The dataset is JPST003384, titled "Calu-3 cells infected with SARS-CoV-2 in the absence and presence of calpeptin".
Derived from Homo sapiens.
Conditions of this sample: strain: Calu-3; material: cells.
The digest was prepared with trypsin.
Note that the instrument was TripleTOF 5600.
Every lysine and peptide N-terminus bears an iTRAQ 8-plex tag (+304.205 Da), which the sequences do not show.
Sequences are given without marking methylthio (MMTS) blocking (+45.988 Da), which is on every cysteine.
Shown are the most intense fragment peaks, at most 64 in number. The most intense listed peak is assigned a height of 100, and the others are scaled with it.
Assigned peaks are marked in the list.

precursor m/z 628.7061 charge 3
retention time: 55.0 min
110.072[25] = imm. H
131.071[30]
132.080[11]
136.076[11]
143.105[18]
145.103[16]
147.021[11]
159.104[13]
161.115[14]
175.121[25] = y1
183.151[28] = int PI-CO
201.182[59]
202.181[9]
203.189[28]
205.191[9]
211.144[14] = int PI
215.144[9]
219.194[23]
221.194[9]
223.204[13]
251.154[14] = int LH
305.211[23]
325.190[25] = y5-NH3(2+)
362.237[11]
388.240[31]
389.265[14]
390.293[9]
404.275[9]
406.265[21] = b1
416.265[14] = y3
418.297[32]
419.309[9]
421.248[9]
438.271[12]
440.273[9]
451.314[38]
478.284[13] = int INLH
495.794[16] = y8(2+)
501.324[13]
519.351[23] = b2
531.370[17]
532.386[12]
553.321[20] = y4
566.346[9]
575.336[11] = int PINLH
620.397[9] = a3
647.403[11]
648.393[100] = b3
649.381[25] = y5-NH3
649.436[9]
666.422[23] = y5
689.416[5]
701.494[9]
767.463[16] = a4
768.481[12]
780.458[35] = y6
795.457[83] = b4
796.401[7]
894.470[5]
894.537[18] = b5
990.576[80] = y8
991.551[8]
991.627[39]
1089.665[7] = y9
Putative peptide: TLEFVPINLHLQR - secure, 99%
Error: +1.5 ppm
Bond coverage: 10 of 12
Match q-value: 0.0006
Protein: Inositol polyphosphate 4-phosphatase type II (INPP4B, O15327)
Protein positions: 336-348
Neutral mass: 1883.096 Da
Order not fixed by the main ion series: P6-I7, L11-Q12